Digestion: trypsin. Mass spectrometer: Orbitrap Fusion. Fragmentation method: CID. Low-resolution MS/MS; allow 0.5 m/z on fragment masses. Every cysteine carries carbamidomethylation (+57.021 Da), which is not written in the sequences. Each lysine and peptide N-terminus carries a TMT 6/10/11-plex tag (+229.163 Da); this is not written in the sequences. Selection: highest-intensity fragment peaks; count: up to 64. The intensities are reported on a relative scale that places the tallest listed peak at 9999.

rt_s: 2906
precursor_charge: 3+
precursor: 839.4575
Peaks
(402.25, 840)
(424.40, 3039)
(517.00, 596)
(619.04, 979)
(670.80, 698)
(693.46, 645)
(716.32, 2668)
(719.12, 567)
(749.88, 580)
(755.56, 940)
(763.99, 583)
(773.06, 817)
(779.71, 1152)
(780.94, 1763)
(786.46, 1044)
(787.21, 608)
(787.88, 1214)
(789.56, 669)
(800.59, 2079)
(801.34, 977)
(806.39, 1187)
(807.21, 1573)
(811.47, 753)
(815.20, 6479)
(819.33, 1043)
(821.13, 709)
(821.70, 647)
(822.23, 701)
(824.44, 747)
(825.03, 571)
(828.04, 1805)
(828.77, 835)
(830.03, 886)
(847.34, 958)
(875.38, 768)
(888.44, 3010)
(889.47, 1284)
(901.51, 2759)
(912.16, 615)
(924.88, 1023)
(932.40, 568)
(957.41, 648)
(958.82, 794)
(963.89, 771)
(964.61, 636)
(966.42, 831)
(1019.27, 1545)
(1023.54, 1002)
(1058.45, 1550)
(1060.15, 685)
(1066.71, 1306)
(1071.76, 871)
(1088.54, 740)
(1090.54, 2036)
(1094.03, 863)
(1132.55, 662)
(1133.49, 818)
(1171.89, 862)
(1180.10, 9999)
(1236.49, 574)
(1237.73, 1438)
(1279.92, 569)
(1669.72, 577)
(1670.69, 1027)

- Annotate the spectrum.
  402.25 [b2], 424.40 [y3(2+)], 716.32 [b5], 749.88 [y9(2+)], 815.20 [y10(2+)], 847.34 [y3], 888.44 [b7], 889.47 [b7 iso1], 958.82 [y13(2+)], 1019.27 [b8], 1058.45 [y15(2+)], 1090.54 [y6], 1094.03 [y16(2+)], 1132.55 [b9], 1237.73 [y7], 1669.72 [b14]

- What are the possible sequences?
  TAAQDGDMIFFGADNKK
Chance of being right: 99%

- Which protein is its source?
  Aspartate--tRNA ligase (aspS, Q8XCI7), residues 384 to 400.

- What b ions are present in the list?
  b2, b5, b7, b8, b9 and b14.